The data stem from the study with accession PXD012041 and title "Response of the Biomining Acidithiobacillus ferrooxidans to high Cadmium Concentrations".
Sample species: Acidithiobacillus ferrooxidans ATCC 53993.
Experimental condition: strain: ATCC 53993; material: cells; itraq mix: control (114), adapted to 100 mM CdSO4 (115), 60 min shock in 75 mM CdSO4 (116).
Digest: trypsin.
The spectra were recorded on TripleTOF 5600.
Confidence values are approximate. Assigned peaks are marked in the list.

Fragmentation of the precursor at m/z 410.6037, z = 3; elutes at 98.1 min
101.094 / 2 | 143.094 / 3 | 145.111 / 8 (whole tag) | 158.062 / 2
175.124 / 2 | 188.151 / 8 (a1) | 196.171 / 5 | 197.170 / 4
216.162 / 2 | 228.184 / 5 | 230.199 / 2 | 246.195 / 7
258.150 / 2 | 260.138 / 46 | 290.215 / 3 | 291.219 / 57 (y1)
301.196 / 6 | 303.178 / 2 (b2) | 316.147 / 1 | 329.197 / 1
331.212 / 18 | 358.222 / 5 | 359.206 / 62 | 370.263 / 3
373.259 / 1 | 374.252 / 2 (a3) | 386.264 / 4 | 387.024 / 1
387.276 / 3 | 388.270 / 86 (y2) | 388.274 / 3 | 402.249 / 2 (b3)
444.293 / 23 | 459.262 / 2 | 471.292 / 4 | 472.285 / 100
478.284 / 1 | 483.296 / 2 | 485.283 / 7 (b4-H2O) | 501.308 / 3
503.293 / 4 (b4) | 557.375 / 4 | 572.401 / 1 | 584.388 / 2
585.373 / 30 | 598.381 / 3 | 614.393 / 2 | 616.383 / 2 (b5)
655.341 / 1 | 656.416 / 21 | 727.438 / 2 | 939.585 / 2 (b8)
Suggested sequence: (itraq4)-ASVTLLLPK(itraq4) 99%
Modifications: an iTRAQ 4-plex tag on the N-terminus and an iTRAQ 4-plex tag on K9
Elemental formula: C52[13C]6H104N12[15N]2O14
Monoisotopic mass: 1228.7998 Da
Share of listed intensity explained: 32%
Residues whose order the peaks leave open: A1-S2